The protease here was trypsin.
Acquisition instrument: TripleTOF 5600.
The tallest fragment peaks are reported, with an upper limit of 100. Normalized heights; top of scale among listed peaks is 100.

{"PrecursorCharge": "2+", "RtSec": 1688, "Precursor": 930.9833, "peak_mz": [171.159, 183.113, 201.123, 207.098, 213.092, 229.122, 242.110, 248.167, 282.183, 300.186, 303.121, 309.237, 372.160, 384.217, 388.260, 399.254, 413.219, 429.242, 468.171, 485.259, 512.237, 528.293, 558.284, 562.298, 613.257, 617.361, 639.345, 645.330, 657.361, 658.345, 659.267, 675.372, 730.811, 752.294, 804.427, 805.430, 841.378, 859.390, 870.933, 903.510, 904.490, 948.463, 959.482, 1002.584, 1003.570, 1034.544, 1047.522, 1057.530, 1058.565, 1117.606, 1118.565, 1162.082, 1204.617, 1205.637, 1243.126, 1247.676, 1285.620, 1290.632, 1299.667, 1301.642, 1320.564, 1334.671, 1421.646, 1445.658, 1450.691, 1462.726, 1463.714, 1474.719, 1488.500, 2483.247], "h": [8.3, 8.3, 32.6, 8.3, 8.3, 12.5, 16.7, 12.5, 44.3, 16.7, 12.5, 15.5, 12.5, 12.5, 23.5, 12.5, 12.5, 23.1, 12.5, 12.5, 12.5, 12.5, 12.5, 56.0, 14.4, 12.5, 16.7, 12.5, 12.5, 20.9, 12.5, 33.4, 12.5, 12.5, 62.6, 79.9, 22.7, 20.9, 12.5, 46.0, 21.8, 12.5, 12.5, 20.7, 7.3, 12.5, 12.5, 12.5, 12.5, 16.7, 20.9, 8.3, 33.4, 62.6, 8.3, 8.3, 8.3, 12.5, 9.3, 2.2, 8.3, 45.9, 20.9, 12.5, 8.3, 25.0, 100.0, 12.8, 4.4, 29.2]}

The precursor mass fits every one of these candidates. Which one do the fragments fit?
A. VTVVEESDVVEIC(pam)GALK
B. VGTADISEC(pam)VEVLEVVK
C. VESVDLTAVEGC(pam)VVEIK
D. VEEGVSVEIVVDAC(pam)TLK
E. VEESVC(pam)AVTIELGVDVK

A, i.e. VTVVEESDVVEIC(pam)GALK. b and y ion matches: 16 for A, 0 for B, 2 for C, 1 for D and 1 for E.

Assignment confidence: 0.99
Identified fragments:
804.43 y7
562.30 y5
903.51 y8
282.18 b3-H2O
675.37 y6
1204.62 y11
201.12 b2
1462.73 y13
388.26 y4
841.38 b8-H2O
859.39 b8
1002.58 y9
300.19 b3
639.35 b6-H2O
1117.61 y10
399.25 b4
528.29 b5
1057.53 b10
1445.66 y13-NH3
1299.67 b12
183.11 b2-H2O